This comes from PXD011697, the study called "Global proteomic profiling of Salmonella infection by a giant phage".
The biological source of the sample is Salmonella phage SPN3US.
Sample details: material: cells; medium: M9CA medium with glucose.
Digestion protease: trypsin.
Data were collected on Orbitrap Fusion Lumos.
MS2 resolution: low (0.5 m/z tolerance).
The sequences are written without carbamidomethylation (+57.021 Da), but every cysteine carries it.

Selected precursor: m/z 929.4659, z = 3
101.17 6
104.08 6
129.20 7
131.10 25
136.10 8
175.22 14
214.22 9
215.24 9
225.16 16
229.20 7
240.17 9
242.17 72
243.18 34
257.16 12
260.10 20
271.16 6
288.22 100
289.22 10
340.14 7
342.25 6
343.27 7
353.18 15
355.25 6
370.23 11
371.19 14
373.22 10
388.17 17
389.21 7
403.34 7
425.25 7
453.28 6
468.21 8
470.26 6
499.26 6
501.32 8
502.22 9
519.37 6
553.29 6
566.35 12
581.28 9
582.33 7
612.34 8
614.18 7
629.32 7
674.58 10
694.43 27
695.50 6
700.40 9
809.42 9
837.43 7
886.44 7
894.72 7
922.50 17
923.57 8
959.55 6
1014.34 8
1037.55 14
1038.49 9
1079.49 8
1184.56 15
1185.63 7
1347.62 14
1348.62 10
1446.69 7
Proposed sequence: LQMQQLQQN(+0.98)NIVYFDLDKYDIR
Estimated confidence: 45%
Close rivals: LQMQQLQQ(+0.98)NNIVYFDLDKYDIR - 20%; LQMQQLQ(+0.98)QNNIVYFDLDKYDIR - 15%; LQMQQLQQNN(+0.98)IVYFDLDKYDIR - 10%
Assigned peaks, taking the likeliest candidate:
m/z 104.08: immonium M
m/z 136.10: immonium Y
m/z 175.22: y1
m/z 214.22: a2
m/z 225.16: b2-17
m/z 242.17: b2
m/z 271.16: y2-17
m/z 288.22: y2
m/z 355.25: b3-18
m/z 373.22: b3
m/z 403.34: y3
m/z 501.32: b4
m/z 519.37: y8^2
m/z 566.35: y4
m/z 612.34: b5-17
m/z 629.32: b5
m/z 674.58: y10^2
m/z 694.43: y5
m/z 695.50: y5 isotope
m/z 809.42: y6
m/z 837.43: y13^2
m/z 922.50: y7
m/z 923.57: y7 isotope
m/z 1037.55: y8
m/z 1038.49: y8 isotope
m/z 1079.49: y17^2
m/z 1184.56: y9
m/z 1185.63: y9 isotope
m/z 1347.62: y10
m/z 1348.62: y10 isotope
m/z 1446.69: y11